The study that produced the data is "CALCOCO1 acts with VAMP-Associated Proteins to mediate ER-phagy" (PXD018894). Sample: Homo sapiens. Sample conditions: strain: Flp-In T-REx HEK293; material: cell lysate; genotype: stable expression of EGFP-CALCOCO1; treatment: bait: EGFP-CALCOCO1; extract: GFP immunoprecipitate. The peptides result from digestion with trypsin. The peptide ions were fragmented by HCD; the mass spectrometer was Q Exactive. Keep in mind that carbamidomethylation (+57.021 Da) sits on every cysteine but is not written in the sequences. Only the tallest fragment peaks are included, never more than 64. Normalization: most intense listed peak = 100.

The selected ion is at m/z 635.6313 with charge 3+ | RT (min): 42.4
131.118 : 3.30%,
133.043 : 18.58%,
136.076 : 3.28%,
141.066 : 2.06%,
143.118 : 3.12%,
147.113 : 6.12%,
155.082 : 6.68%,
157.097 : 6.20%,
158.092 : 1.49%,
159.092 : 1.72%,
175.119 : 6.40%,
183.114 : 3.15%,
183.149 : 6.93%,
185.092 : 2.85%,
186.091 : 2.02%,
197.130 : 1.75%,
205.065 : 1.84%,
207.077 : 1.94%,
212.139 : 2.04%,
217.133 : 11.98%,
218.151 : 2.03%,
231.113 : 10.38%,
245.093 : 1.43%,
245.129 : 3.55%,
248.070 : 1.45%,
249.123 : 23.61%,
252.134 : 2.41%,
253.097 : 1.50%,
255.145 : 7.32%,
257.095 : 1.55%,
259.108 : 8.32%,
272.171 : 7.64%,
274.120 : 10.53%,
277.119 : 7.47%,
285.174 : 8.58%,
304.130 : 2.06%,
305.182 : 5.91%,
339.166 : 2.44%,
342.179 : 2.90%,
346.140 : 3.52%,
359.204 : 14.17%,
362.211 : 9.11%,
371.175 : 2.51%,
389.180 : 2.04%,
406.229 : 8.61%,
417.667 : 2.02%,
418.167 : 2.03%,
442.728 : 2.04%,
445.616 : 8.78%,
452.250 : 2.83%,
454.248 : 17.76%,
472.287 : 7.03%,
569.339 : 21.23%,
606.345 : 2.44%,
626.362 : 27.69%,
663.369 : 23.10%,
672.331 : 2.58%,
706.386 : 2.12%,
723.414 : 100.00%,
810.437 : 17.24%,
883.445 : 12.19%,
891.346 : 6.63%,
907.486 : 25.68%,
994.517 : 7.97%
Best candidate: ICSWM(ox)GTGLCPGPLSPR
Confidence in the match: 0.99
Alternative assignments: none found
Modifications: oxidation on M5
Chemical formula: C81H129N23O24S3
Precursor mass error: -1.2 ppm
Intensity explained: 55%
Bonds covered: 9 of 16
From protein: ATPase family AAA domain-containing protein 3B (ATAD3B, Q5T9A4)
Position in protein: 615-631
Measured neutral mass: 1903.872 Da
Order not shown by the fragments: I1-C2, S3-L9
Identified fragments: 133.043 [imm C(cam)], 155.082 [int. PG], 157.097 [int. SP-CO], 158.092 [y1-NH3+], 159.092 [imm W], 175.119 [y1+], 185.092 [int. SP], 205.065 [int. M(ox)G], 248.070 [int. CS], 252.134 [int. PGP], 255.145 [y2-NH3+], 272.171 [y2+], 274.120 [b2+], 285.174 [y5++], 342.179 [y3-NH3+], 359.204 [y3+], 362.211 [y7++], 371.175 [int. LCP], 452.250 [int. PGPLS], 472.287 [y4+], 569.339 [y5+], 626.362 [y6+], 706.386 [y7-NH3+], 723.414 [y7+], 883.445 [y8+], 891.346 [b8-H2O+]